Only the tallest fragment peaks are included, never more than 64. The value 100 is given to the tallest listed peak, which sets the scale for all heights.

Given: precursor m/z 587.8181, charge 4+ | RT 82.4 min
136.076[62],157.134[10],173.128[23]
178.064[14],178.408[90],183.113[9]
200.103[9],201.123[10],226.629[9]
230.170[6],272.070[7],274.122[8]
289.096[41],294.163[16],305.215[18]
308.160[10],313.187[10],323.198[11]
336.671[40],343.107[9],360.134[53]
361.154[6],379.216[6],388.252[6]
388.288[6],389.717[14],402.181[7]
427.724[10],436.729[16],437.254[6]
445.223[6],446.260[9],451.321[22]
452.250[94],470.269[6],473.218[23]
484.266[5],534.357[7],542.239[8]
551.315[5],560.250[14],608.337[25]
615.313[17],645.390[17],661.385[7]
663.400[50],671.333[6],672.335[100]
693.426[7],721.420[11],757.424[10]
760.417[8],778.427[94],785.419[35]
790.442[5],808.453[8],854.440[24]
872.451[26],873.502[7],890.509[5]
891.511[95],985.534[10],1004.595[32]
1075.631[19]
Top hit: [+304.2071]-M[+15.9949]YGISLC[+57.0215]QAILDET[-18.0106]K[+304.2071]
Confidence: likely, 80%
Lower-ranked matches: [+304.2071]-M[+15.9949]YGISLC[+57.0215]QAILDE[-18.0106]TK[+304.2071] - unlikely, 5%
Precursor neutral mass: 2347.243 Da
Annotation, taking the likeliest candidate:
* 136.076 = imm. Y
* 173.128 = int(IS-CO)
* 183.113 = int(IS-H2O)
* 200.103 = int(QA)
* 201.123 = int(IS)
* 274.122 = int(LC[+57.0215])
* 289.096 = int(C[+57.0215]Q)
* 305.215 = intact tag
* 313.187 = int(QAI)
* 323.198 = y3-H2O++
* 360.134 = int(C[+57.0215]QA)
* 361.154 = int(SLC[+57.0215])
* 389.717 = y4++
* 402.181 = int(LC[+57.0215]Q)
* 437.254 = y5-H2O++
* 446.260 = y5++
* 451.321 = y1+
* 452.250 = b1+
* 473.218 = int(LC[+57.0215]QA)
* 534.357 = y2+
* 551.315 = b2-CH4SO+
* 608.337 = b3-CH4SO+
* 615.313 = b2+
* 645.390 = y3-H2O+
* 663.400 = y3+
* 672.335 = b3+
* 721.420 = b4-CH4SO+
* 757.424 = a4+
* 760.417 = y4-H2O+
* 778.427 = y4+
* 785.419 = b4+
* 808.453 = b5-CH4SO+
* 854.440 = b5-H2O+
* 872.451 = b5+
* 873.502 = y5-H2O+
* 891.511 = y5+
* 985.534 = b6+
* 1004.595 = y6+
* 1075.631 = y7+

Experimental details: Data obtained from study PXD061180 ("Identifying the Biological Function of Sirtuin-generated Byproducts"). Species of origin: Homo sapiens. Experimental condition: strain: HCT116; material: cell lysate; extract: soluble fraction after 48-58 °C heat gradient; multiplexed treatments: water control, O-acetyl-ADP-ribose, ADP-ribose, nicotinamide, NAD, AMP (1 mM each). For digestion, trypsin was used. Measured on Orbitrap Fusion Lumos (HCD).